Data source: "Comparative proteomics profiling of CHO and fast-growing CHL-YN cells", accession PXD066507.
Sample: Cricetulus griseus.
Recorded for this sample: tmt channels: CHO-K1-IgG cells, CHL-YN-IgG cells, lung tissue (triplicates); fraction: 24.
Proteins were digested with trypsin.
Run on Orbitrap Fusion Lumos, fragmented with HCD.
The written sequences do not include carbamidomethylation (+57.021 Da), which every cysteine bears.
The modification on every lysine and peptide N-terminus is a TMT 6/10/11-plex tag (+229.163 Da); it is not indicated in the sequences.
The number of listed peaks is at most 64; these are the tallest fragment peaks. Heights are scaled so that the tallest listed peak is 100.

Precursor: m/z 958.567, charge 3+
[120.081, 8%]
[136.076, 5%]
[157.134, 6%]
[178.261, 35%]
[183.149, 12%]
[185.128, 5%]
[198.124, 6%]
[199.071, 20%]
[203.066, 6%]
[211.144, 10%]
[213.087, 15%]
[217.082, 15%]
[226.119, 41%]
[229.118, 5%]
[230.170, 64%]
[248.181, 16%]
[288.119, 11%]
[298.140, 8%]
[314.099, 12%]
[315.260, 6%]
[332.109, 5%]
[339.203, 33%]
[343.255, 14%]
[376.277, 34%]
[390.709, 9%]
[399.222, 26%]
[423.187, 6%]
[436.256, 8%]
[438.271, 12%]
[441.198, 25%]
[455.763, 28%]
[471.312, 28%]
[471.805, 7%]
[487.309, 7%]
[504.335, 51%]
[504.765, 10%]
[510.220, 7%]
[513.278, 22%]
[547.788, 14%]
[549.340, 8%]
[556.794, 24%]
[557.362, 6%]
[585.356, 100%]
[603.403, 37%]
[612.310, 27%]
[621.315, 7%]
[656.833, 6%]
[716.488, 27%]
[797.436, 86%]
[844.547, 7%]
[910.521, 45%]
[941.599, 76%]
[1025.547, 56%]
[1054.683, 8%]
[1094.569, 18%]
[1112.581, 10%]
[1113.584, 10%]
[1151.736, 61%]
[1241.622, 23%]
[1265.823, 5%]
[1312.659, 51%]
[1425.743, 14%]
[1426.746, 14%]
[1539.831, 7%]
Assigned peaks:
157.134	int AL-CO
183.149	int LP-CO
185.128	int AL
198.124	int PQ-CO
199.071	int SE-H2O
203.066	int DS
211.144	int LP
213.087	int PD
217.082	int SE
226.119	int PQ
229.118	int DL
230.170	intact tag
288.119	int SEA
314.099	int DSE-H2O
315.260	a1
332.109	int DSE
339.203	int LPQ
343.255	b1
376.277	y1
436.256	int PLPQ
438.271	int PQLV
441.198	int PDLD
471.312	b2
487.309	y2-NH3
504.335	y2
549.340	int PLPQL
557.362	a3
585.356	b3
603.403	y3
716.488	y4
797.436	b5
844.547	y5
910.521	b6
941.599	y6
1025.547	b7
1054.683	y7
1094.569	b8-H2O
1112.581	b8
1113.584	b8 M+1
1151.736	y8
1241.622	b9
1312.659	b10
1425.743	b11
1426.746	b11 M+1
Best candidate: LQNPDLDSEALLALPLPQLVQK
Conf.: 99%
Modified residues: only the fixed ones | Chemical formula: C125[13C]8H223N29[15N]2O38 | Bonds covered: 18 of 21 | From protein: Fatty-acid amide hydrolase 1 (Faah, G3GYM8) | Residues: 64-85 | Protein's organism: Cricetulus griseus | Precursor neutral mass: 2872.679 Da | Residues the ladder does not order: P4-D5, L12-L14